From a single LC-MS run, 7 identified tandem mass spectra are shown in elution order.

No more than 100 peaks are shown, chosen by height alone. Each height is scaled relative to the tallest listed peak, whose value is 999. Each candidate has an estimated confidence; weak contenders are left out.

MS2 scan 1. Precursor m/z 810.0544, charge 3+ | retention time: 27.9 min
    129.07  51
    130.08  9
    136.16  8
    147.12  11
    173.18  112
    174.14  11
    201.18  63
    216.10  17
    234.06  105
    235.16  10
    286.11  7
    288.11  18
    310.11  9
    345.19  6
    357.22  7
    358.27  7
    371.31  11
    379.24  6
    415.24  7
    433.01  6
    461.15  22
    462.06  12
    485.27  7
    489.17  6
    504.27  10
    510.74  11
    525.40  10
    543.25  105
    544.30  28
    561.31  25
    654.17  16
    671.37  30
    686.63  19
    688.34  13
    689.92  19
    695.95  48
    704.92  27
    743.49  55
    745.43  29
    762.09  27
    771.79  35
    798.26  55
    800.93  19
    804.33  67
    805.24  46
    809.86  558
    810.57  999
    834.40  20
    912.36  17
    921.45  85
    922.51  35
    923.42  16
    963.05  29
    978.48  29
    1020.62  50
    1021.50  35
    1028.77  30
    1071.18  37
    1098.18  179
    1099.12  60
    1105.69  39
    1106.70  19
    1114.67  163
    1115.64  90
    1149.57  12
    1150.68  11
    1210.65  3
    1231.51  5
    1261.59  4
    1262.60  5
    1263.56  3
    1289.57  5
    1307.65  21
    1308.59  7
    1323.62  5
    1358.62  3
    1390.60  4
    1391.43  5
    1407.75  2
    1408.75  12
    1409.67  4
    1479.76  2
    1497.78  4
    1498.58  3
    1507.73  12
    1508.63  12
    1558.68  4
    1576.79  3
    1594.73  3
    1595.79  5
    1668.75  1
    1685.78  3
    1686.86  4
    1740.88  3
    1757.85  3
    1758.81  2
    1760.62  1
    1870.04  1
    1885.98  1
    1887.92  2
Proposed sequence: SLSTDTSRQESDTVSYKPPDSK
P(correct): 99%
Molecular formula: C100H162N28O42
Mass error: +0.5 ppm
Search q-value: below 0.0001
From protein: Testis-expressed protein 2 (Tex2, Q6ZPJ0)
Observed mass: 2427.141 Da
Fragment matches: 129.07 y1-H2O, 136.16 imm Y, 147.12 y1, 173.18 a2, 201.18 b2, 216.10 y2-H2O, 234.06 y2, 288.11 b3, 371.31 b4-H2O, 461.15 y8 2+, 504.27 b5, 510.74 y9 2+, 525.40 y5-H2O, 543.25 y5, 544.30 y5 isotope, 561.31 y10 2+, 671.37 y6, 695.95 b13-H2O 2+, 704.92 b13 2+, 743.49 y20 3+, 745.43 b14-H2O 2+, 798.26 b15 2+, 804.33 precursor-H2O 3+, 834.40 y7, 912.36 y16 2+, 921.45 y8, 922.51 y8 isotope, 963.05 y17 2+, 1071.18 y19 2+, 1098.18 b20 2+, 1114.67 y20 2+, 1289.57 b12-H2O, 1307.65 b12, 1308.59 b12 isotope, 1323.62 y12, 1390.60 b13-H2O, 1408.75 b13, 1409.67 b13 isotope, 1507.73 b14, 1508.63 b14 isotope, 1594.73 b15, 1757.85 b16, 1758.81 b16 isotope, 1885.98 b17

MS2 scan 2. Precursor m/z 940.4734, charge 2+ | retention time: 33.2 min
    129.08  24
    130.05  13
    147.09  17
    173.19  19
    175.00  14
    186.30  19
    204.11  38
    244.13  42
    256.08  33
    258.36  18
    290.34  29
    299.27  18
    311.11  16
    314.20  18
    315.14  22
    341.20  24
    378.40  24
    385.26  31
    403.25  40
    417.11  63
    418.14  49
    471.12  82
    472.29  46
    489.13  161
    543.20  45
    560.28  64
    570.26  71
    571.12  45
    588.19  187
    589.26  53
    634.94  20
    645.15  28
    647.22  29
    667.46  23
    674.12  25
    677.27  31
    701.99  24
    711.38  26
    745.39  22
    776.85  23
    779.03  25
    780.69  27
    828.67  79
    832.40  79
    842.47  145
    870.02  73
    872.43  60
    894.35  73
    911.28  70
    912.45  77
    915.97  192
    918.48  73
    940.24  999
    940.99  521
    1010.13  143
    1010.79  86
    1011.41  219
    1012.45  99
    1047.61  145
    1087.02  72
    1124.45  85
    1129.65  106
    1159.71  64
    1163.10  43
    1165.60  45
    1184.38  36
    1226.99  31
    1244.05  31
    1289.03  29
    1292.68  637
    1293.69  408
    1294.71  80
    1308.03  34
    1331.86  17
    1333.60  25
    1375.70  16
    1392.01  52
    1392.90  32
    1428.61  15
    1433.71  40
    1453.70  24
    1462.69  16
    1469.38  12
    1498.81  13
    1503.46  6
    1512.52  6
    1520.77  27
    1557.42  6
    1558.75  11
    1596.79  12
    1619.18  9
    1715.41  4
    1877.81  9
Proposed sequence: SSDQAVPAIPTSNSYSKK
P(correct): 90%
Molecular formula: C80H130N22O30
Mass error: -0.0 ppm
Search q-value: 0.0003
From protein: Serine/threonine-protein kinase MARK2 (Mark2, Q05512)
Observed mass: 1878.932 Da
Fragment matches: 129.08 y1-H2O, 175.00 b2, 418.14 b4, 471.12 b5-H2O, 489.13 b5, 560.28 a6, 570.26 b6-H2O, 588.19 b6, 589.26 b6 isotope, 1011.41 y9, 1012.45 y9 isotope, 1124.45 y10, 1292.68 y12, 1293.69 y12 isotope, 1462.69 y14

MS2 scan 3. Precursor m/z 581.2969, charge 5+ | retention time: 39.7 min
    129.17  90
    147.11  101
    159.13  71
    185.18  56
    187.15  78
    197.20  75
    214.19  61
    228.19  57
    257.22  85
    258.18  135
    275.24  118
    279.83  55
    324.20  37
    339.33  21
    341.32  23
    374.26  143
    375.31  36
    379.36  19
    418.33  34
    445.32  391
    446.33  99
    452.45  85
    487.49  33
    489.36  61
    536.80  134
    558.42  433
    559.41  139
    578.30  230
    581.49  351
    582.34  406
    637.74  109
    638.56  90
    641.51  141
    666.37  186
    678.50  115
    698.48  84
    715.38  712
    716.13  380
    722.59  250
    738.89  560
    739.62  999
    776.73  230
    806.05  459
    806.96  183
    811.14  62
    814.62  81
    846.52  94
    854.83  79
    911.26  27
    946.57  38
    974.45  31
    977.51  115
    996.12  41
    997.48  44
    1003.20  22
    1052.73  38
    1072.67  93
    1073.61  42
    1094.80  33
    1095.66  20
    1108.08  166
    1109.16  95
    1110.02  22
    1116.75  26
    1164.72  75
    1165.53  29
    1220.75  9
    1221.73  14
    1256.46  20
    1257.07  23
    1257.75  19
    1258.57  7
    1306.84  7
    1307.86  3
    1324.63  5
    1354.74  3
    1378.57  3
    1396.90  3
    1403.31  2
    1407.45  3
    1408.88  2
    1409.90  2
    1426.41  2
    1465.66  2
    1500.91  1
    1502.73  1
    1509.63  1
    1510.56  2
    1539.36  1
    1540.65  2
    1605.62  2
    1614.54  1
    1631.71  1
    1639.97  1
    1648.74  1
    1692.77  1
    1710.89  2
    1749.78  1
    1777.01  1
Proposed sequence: QLVMNHMHHEDQQVRYNALLAVQK
P(correct): 90%
Molecular formula: C125H200N40O36S2
Mass error: -0.3 ppm
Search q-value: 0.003
From protein: V-type proton ATPase subunit H (Atp6v1h, Q8BVE3)
Observed mass: 2901.448 Da
Fragment matches: 129.17 y1-H2O, 147.11 y1, 214.19 a2, 257.22 y2-H2O, 258.18 y2-NH3, 275.24 y2, 279.83 y5 2+, 324.20 b3-NH3, 341.32 b3, 374.26 y3, 375.31 y3 isotope, 445.32 y4, 446.33 y4 isotope, 558.42 y5, 559.41 y5 isotope, 776.73 b19-H2O 3+ or b19-NH3 3+, 806.05 b13-H2O 2+, 811.14 y20 3+, 854.83 y21 3+, 974.45 b8-NH3, 1116.75 b18 2+

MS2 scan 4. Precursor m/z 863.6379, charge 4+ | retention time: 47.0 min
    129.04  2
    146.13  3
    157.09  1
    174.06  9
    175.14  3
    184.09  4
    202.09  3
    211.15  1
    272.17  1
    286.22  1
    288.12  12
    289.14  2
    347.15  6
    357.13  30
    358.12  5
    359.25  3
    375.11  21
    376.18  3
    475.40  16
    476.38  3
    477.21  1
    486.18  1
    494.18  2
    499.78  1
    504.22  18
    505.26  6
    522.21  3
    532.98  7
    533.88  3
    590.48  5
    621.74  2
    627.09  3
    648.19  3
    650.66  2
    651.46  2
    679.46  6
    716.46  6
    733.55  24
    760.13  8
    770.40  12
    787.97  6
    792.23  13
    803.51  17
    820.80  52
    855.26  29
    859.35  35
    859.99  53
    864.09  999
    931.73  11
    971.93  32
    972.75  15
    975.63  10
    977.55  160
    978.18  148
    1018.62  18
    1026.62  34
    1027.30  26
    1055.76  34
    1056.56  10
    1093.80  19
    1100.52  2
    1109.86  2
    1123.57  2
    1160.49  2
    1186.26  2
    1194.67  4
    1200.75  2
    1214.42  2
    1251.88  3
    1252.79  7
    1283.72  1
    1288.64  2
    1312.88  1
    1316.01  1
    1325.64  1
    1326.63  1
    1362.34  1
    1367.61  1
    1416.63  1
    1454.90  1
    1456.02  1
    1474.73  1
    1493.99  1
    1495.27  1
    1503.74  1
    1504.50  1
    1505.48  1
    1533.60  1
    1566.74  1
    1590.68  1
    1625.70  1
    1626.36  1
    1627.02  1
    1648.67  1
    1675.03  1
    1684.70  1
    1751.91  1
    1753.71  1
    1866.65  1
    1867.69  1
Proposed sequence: (ac)-MNSFPNRPSSQQSSQQSSHDDDSSRFLSPR
P(correct): 99%
Molecular formula: C140H215N47O54S
Mass error: -0.5 ppm
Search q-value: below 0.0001
From protein: GRAM domain containing 1B (Gramd1b, D3YWR0)
Observed mass: 3450.522 Da
Fragment matches: 146.13 a1, 174.06 b1, 288.12 b2, 347.15 a3, 357.13 b3-H2O, 358.12 b3-H2O isotope, 375.11 b3, 376.18 b3 isotope, 475.40 y8 2+, 504.22 b4-H2O, 505.26 b4-H2O isotope, 522.21 b4, 532.98 y9 2+, 590.48 y10 2+, 679.46 y18 3+, 733.55 b6, 760.13 y13 2+, 803.51 y14 2+, 855.26 y23 3+, 859.35 precursor-H2O 4+, 859.99 b15 2+, 977.55 y26 3+, 1018.62 y18 2+, 1026.62 y27 3+, 1055.76 y28 3+, 1093.80 y29 3+, 1194.67 b21 2+

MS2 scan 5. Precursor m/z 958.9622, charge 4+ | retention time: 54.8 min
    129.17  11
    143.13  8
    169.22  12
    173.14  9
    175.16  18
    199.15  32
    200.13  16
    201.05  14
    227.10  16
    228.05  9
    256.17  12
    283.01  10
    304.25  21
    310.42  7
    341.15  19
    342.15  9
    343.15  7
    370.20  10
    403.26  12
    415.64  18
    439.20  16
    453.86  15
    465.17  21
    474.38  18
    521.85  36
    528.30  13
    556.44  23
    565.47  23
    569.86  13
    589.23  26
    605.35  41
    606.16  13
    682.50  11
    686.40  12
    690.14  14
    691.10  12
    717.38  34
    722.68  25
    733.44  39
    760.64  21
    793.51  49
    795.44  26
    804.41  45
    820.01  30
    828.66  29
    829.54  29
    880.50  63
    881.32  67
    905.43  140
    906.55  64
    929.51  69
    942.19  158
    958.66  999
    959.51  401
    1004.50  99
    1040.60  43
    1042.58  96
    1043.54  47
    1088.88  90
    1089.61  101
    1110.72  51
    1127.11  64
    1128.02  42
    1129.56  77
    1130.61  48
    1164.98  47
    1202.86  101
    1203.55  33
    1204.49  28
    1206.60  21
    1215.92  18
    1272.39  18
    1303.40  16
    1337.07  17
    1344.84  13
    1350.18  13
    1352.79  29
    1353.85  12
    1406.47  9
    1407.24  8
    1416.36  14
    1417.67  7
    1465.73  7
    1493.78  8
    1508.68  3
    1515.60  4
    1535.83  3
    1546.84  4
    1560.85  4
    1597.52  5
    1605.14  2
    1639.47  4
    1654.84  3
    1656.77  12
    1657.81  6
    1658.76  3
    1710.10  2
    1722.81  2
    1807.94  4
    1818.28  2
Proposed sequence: RPSFSSAPVISPASNSAPANSNSNSNSSLVTSQDAVER
P(correct): 99%
Molecular formula: C157H254N50O62
Mass error: -1.6 ppm
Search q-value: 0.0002
From protein: Protein strawberry notch homolog 1 (Sbno1, Q689Z5)
Observed mass: 3831.820 Da
Fragment matches: 129.17 a1, 175.16 y1, 304.25 y2, 341.15 b3, 403.26 y3, 415.64 b8 2+, 465.17 b9 2+, 474.38 y4, 521.85 b10 2+, 565.47 b11 2+, 589.23 y5, 717.38 y6, 733.44 b7, 793.51 b16 2+, 804.41 y7, 905.43 y8, 906.55 y8 isotope, 929.51 b9, 1004.50 y9, 1040.60 y20 2+, 1042.58 b10, 1043.54 b10 isotope, 1088.88 y21 2+, 1129.56 b11, 1130.61 b11 isotope, 1352.79 y27 2+, 1656.77 b17, 1657.81 b17 isotope

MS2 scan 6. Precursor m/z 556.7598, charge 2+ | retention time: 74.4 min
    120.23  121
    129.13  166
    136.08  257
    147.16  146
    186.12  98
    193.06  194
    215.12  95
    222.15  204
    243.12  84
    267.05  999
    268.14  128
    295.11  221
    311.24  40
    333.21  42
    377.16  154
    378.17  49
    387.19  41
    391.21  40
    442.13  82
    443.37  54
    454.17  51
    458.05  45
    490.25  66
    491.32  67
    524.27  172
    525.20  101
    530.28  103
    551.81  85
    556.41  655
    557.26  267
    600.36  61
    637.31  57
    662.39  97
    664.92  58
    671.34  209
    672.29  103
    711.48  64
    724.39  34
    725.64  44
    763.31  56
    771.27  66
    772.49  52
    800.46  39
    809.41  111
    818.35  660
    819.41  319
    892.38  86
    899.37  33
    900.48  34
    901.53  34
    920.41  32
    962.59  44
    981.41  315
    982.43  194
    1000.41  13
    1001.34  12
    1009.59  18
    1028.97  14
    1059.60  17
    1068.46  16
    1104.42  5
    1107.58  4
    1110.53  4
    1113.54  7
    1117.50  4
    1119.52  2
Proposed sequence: MYFFFTEK
P(correct): 99%
Molecular formula: C56H73N9O13S
Mass error: +0.2 ppm
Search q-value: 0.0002
From protein: Semaphorin-3E (Sema3e, P70275)
Observed mass: 1111.505 Da
Fragment matches: 120.23 imm F, 129.13 y1-H2O, 136.08 imm Y, 147.16 y1, 267.05 a2, 295.11 b2, 377.16 y3, 378.17 y3 isotope, 442.13 b3, 491.32 y7 2+, 524.27 y4, 671.34 y5, 672.29 y5 isotope, 800.46 y6-H2O, 809.41 a6, 818.35 y6, 819.41 y6 isotope, 981.41 y7, 982.43 y7 isotope

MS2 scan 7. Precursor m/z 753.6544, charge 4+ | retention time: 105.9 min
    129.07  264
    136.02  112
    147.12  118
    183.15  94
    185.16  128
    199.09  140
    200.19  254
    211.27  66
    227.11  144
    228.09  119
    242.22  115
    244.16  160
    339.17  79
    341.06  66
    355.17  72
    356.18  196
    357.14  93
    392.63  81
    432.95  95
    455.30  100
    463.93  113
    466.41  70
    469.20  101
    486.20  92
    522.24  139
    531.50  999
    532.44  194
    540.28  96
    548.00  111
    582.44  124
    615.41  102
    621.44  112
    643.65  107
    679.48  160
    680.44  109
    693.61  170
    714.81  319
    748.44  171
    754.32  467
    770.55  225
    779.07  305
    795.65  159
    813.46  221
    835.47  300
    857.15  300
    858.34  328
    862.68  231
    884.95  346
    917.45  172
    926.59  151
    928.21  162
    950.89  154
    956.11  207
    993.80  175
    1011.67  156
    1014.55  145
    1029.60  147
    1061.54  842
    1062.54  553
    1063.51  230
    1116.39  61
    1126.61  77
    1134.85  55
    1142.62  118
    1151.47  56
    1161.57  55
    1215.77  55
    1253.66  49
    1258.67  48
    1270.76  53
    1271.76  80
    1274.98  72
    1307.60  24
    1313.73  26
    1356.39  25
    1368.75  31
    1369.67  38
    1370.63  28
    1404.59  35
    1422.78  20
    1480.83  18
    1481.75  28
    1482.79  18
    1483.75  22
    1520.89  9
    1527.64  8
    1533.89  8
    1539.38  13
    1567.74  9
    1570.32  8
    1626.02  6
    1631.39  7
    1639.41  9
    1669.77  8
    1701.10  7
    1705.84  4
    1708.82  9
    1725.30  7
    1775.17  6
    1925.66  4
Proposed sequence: NLQLLGATAIEDKLQDQVPETIETLMK
P(correct): 90%
Molecular formula: C131H223N33O45S
Mass error: -0.4 ppm
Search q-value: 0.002
From protein: Phospholipid-transporting ATPase IA (Atp8a1, P70704)
Observed mass: 3010.588 Da
Fragment matches: 129.07 y1-H2O, 147.12 y1, 200.19 a2, 211.27 b2-NH3, 339.17 b3-NH3, 356.18 b3, 469.20 b4, 531.50 y9 2+, 582.44 b5, 621.44 y5 or b6-H2O, 835.47 y7, 862.68 b16 2+, 917.45 b17-H2O 2+, 926.59 b17 2+, 1061.54 y9, 1062.54 y9 isotope, 1142.62 y10-H2O or y20-H2O 2+, 1151.47 y20 2+, 1215.77 y22 2+, 1270.76 y11-H2O, 1271.76 y11-NH3, 1480.83 b14

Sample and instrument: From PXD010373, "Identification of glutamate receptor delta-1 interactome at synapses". Derived from Mus musculus. The study maps proteins that bind the glutamate receptor delta-1 (GluD1) at developing synapses, to explain how it organises inhibitory synapses. GluD1 was immunoprecipitated from synaptic membrane fractions of postnatal day 15 mouse brains in three independent replicates, each compared with a control pull-down using total rabbit IgG. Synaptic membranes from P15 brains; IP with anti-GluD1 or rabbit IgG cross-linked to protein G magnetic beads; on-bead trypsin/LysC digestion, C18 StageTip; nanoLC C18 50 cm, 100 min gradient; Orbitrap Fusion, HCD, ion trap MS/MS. enzyme=trypsin. Tandem mass spectra were obtained on Orbitrap Fusion Lumos by means of HCD fragmentation. Fragment m/z values are accurate only to about 0.5.